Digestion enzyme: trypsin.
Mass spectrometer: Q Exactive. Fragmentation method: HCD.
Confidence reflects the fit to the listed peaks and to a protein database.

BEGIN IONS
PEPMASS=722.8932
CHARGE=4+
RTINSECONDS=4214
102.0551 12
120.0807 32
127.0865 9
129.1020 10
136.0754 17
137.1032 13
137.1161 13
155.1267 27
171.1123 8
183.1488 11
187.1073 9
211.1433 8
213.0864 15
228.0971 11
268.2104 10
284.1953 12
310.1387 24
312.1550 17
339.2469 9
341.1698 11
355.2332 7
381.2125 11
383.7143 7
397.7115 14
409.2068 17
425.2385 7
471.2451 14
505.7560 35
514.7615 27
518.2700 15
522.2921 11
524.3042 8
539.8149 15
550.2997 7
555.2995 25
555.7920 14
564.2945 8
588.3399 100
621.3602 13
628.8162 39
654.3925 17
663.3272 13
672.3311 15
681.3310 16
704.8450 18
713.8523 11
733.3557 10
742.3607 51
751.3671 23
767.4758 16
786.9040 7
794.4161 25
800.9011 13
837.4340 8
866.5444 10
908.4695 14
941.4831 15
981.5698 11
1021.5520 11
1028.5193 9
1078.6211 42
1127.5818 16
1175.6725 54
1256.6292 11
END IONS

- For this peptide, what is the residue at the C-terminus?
  Lysine, i.e. K.

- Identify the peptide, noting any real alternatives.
  VR[Label:13C(6)15N(4)]DHYIFSVESTGVLPPDVLVSEAIK[Label:13C(6)15N(2)], confident

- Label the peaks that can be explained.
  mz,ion
588.3399,y11^2
1175.6725,y11
742.3607,b13-H2O^2
1078.6211,y10
628.8162,b10^2
505.7560,b8-H2O^2
120.0807,immonium F
155.1267,y1
514.7615,b8^2
794.4161,b6
310.1387,internal PPD
751.3671,b13^2
136.0754,immonium Y
654.3925,y6
409.2068,internal PPDV
312.1550,internal PDV
681.3310,b5
1127.5818,b9
767.4758,y7
213.0864,internal PD
941.4831,b7
539.8149,y10^2
518.2700,b4
672.3311,b11^2
471.2451,b7^2
397.7115,b6^2
621.3602,internal PPDVLV
137.1161,y1-H2O
663.3272,b5-H2O
800.9011,b14^2
102.0551,immonium E
713.8523,b12-H2O^2
981.5698,y9
381.2125,b3
522.2921,internal PPDVL
1256.6292,b10
341.1698,b5^2
183.1488,internal LP-CO
866.5444,y8
268.2104,y2
339.2469,y3
1028.5193,b8
187.1073,internal SV
211.1433,internal LP
564.2945,b9^2
524.3042,internal PDVLV
425.2385,internal PDVL

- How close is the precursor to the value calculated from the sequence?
  m/z (calc) = 722.8935; error = -0.5 ppm.

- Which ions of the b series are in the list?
  b3, b4, b5, b6, b7, b8, b9, b10, b11, b13 and b14.

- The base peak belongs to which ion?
  You are looking at y11^2 at m/z 588.3399, which corresponds to the last 11 residues (PPDVLVSEAIK), charge 2+.

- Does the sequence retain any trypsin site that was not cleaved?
  Missed sites: 0.